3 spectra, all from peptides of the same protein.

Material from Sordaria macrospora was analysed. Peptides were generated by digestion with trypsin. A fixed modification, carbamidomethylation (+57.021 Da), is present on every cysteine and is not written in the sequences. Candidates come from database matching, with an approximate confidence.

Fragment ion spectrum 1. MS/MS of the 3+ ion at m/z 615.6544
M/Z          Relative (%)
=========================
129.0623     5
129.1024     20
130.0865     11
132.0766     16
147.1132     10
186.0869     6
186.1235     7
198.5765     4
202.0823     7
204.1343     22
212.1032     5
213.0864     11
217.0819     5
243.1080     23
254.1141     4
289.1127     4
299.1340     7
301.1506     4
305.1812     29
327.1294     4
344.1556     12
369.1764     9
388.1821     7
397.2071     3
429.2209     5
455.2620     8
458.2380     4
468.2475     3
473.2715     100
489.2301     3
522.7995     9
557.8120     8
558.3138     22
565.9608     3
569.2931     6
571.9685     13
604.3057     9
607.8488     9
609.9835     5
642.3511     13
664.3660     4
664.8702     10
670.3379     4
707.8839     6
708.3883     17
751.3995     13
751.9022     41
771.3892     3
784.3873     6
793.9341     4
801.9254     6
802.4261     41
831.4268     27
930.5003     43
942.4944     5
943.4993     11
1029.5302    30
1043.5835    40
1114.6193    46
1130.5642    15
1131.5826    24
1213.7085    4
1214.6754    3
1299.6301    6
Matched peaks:
mz,ion
147.1132,y1+ +K
204.1343,y2+ +G
305.1812,y3+ +T
473.2715,y5+ +PA
831.4268,y8+ +SRD
930.5003,y9+ +V
1043.5835,y10+ +I
1114.6193,y11+ +A
557.8120,y11++
664.3660,y13++ +NV
707.8839,y14++ +S
751.3995,y15++ +S
801.9254,y16++ +T
243.1080,b3+ +GGQ
344.1556,b4+ +T
129.1024,y1-H2O+
130.0865,y1-NH3+
186.1235,y2-H2O+
455.2620,y5-H2O+
327.1294,b4-NH3+
609.9835,precursor-NH3+++
186.0869,int. GQ
202.0823,int. SN
213.0864,int. DP
289.1127,int. SSN
301.1506,int. SNV
388.1821,int. SSNV
458.2380,int. VSRD
Best match: GGQTSSNVAIVSRDPATGK
Match confidence: confident

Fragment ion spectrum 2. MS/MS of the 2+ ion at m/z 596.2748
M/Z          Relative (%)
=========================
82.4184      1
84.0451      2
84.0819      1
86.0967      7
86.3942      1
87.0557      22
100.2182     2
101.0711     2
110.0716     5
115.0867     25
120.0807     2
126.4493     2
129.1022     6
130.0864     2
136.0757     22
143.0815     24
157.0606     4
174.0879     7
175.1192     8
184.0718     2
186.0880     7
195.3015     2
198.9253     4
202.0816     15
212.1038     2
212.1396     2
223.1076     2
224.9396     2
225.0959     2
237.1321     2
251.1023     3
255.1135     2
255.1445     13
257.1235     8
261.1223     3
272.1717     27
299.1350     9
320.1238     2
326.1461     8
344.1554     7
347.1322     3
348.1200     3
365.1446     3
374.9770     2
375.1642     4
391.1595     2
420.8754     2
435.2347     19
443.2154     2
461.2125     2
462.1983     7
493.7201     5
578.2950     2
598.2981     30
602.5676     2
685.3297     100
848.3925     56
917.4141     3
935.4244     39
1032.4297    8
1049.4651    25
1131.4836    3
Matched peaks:
mz,ion
175.1192,y1+ +R
272.1717,y2+ +P
435.2347,y3+ +Y
598.2981,y4+ +Y
685.3297,y5+ +S
848.3925,y6+ +Y
935.4244,y7+ +S
1049.4651,y8+ +N
143.0815,b2+ +AA
257.1235,b3+ +N
344.1554,b4+ +S
255.1445,y2-NH3+
917.4141,y7-H2O+
326.1461,b4-H2O+
115.0867,a2+
174.0879,int. NS-CO
184.0718,int. NS-H2O
186.0880,int. AN
202.0816,int. NS
223.1076,int. SY-CO
251.1023,int. SY
261.1223,int. YP
347.1322,int. NSY-H2O
365.1446,int. NSY
87.0557,imm N
136.0757,imm Y
Best match: AANSYSYYPR
Match confidence: confident

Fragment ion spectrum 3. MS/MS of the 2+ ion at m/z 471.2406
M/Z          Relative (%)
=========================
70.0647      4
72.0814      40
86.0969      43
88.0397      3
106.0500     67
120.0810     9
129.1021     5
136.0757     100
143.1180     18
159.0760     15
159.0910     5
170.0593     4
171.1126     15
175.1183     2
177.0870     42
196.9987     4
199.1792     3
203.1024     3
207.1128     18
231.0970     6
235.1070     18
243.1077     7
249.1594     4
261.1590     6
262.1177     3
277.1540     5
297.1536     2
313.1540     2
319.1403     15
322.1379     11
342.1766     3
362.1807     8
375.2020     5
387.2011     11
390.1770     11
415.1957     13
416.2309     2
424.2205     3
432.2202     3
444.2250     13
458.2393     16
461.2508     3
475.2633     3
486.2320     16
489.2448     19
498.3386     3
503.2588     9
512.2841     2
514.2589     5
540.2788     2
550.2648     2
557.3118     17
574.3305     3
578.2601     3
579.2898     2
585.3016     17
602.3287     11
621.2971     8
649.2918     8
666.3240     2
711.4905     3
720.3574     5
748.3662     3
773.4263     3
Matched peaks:
mz,ion
106.0500,y1+ +S
177.0870,y2+ +A
171.1126,b2+ +VA
342.1766,b4+ +GN
489.2448,b5+ +F
602.3287,b6+ +L
88.0397,y1-H2O+
159.0760,y2-H2O+
322.1379,y3-H2O+
585.3016,b6-NH3+
748.3662,b7-NH3+
143.1180,a2+
461.2508,a5+
574.3305,a6+
207.1128,int. YA-CO
235.1070,int. YA
243.1077,int. AGN
249.1594,int. LY-CO
261.1590,int. FL
262.1177,int. NF
277.1540,int. LY
319.1403,int. GNF
375.2020,int. NFL
390.1770,int. AGNF
424.2205,int. FLY
432.2202,int. GNFL
72.0814,imm V
86.0969,imm L/I
120.0810,imm F
136.0757,imm Y
Best match: VAGNFLYAS
Match confidence: confident

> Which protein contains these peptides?
6-phosphogluconolactonase (SMACR_07732, A0A8S8ZMK4).

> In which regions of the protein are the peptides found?
VAGNFLYAS (281-289), AANSYSYYPR (320-329), GGQTSSNVAIVSRDPATGK (343-361).

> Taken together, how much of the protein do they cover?
Covered residues: 38/390 (10%).